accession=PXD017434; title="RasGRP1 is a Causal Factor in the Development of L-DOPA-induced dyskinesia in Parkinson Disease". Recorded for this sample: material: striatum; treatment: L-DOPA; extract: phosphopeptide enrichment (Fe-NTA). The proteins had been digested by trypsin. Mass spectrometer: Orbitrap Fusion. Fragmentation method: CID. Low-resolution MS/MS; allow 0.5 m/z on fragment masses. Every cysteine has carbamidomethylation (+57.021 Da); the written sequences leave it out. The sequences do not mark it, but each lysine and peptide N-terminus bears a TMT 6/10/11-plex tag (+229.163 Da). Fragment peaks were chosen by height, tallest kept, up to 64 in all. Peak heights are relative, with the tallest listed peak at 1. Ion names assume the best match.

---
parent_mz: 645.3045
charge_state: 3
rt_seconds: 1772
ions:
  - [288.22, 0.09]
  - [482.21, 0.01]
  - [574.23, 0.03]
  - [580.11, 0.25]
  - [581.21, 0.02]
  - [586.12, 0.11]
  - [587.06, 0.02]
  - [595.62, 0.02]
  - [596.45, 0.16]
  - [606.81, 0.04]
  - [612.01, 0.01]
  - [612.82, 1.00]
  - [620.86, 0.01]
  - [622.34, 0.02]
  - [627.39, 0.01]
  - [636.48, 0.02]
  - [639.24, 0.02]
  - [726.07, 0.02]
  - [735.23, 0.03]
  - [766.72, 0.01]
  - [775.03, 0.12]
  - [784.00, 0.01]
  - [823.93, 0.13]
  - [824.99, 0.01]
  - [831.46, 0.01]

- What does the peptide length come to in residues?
  13 residues long.

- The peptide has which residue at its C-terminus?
  Arginine, i.e. R.

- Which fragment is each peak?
  y2 (288.22), b8-H3PO4 2+ (580.11), precursor-H3PO4 3+ (612.82), y12 2+ or b11-H3PO4 2+ (775.03), b11 2+ (823.93)

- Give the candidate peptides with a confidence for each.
  RQPS(+79.97)IAS(+79.97)QHHDIR
Confidence: firm, 99%
Alternatives: none

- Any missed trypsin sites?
  Total missed: 1 (after R1).

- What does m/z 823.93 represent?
  m/z 823.93 corresponds to b11 2+, i.e. the first 11 residues (RQPSIASQHHD), charge 2+.

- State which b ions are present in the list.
  b11.

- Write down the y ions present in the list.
  y2.